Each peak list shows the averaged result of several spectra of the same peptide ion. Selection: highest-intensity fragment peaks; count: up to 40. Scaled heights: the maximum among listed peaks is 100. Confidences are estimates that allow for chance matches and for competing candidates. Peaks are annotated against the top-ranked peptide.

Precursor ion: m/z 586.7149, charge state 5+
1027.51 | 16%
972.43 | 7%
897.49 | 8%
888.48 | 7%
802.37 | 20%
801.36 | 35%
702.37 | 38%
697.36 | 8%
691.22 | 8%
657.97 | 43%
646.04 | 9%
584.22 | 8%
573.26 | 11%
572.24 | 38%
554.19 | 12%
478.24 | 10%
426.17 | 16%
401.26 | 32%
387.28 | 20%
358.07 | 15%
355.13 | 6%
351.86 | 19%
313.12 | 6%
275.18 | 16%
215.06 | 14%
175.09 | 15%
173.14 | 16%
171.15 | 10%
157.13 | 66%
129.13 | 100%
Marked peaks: y2 +KK 275.18; b6 702.37; b6(2+) 351.86; b7 +V 801.36; b7(2+) 401.26; b9 +LL 1027.51; b12(2+) +EGT 657.97; y1-H2O 129.13; b8-NH3 897.49; a2 157.13; b7+i 802.37
Interpretation: ALNEHHVLLEGTLLKPN(+0.98)MVTPGSDSKK, tentative

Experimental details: Organism: Zea mays. Peptide fragmentation: HCD. Low-resolution MS/MS; allow 0.5 m/z on fragment masses.